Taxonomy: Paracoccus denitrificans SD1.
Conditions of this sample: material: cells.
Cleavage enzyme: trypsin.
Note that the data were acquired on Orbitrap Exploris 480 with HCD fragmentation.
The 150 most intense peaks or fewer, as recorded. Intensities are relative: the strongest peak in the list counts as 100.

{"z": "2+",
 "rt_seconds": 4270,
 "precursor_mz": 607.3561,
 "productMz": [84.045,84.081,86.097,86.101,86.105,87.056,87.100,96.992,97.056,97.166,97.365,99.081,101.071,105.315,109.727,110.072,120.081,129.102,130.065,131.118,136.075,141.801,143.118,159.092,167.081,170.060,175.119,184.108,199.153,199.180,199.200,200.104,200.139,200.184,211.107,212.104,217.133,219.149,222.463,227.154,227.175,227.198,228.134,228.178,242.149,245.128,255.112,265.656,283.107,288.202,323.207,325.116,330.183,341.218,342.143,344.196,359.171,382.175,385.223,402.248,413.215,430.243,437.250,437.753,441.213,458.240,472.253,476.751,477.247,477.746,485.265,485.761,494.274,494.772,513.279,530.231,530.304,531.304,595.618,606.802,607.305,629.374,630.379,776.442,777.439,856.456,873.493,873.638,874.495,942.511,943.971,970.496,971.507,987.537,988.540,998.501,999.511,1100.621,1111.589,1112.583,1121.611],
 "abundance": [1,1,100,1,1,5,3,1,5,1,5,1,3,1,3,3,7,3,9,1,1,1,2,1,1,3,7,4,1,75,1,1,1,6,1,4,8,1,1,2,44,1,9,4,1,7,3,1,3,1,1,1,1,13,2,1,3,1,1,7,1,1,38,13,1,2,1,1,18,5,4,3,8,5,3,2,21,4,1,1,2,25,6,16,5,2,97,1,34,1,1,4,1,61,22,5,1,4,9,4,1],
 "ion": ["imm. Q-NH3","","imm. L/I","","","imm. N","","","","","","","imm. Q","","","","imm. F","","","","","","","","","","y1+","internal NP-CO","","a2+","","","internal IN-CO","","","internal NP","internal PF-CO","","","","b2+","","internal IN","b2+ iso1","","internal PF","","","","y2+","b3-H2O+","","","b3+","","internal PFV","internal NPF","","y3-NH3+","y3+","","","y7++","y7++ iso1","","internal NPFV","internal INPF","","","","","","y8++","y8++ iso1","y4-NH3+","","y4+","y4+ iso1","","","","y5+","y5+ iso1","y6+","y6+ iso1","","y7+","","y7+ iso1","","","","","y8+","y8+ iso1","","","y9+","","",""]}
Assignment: IINPFVQNLR (confidence 0.99)
Modified residues: none
Elemental formula: C56H92N16O14
Matched intensity: 82%
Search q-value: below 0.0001
Species: Paracoccus denitrificans
Stretches of unproven order: none